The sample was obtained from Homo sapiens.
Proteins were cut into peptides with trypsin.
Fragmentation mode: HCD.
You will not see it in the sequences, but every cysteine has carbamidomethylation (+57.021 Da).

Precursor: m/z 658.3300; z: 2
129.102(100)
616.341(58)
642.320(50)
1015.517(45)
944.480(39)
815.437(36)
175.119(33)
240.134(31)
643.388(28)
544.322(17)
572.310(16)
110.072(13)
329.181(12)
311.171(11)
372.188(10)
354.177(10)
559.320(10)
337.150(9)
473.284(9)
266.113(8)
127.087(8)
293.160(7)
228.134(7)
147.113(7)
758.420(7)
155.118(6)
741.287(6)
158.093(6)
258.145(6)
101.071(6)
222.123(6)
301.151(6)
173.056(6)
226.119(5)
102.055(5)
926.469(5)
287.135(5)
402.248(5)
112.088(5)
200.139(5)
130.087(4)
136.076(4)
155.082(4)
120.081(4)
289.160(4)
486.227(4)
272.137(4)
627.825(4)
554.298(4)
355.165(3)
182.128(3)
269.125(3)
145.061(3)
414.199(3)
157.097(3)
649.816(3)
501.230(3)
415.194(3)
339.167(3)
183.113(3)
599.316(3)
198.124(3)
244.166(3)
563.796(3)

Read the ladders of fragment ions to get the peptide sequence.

The precursor at m/z 658.3300 with charge 2+ has a neutral mass of 1314.645 Da.

y series, C-terminal residue first, counted from water plus a proton (19.018):
y1 175.119: +156.101 = R
y2 289.160: +114.041 = N
y3 402.248: +113.088 = L/I
y4 473.284: +71.036 = A
y5 544.322: +71.038 = A
y6 643.388: +99.066 = V
y7 758.420: +115.032 = D
y8 815.437: +57.017 = G
y9 944.480: +129.043 = E
y10 1015.517: +71.037 = A
Beyond the last y ion, up to the whole peptide (MH+): 300.14 = possibly H + Y, or N + W

b ladder, starting at 1.007 for a proton, read from the N-terminus:
b(n) 173.056: +172.049 = possibly D + G
b(n) 301.151: +128.095 = K
b(n) 372.188: +71.037 = A
b(n) 501.230: +129.042 = E

So far the sequence reads [gap 172.049]KAEGDVAALNR, with masses in place of the unread parts. I and L are not distinguished.

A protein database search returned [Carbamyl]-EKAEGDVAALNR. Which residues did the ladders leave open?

[Carbamyl]-E weighs 172.048, for the gap of 172.049.
The whole peptide comes to 1314.653 Da, against 1314.645 measured.

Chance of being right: 90%
Peak assignments: 1015.517 = y(10); 944.480 = y(9); 815.437 = y(8); 175.119 = y(1); 643.388 = y(6); 544.322 = y(5); 572.310 = y(11) 2+; 329.181 = int. KAE; 311.171 = int. KAE-H2O; 372.188 = b(3); 354.177 = b(3)-H2O; 473.284 = y(4); 228.134 = int. LN; 758.420 = y(7); 158.093 = y(1)-NH3; 301.151 = b(2); 173.056 = b(1); 102.055 = E immonium; 926.469 = y(9)-H2O; 402.248 = y(3); 112.088 = R-NH3 immonium; 200.139 = int. KA; 289.160 = y(2); 272.137 = y(2)-NH3; 355.165 = b(3)-NH3; 145.061 = a(1); 649.816 = parent-NH3 2+; 501.230 = b(4); 563.796 = y(11)-NH3 2+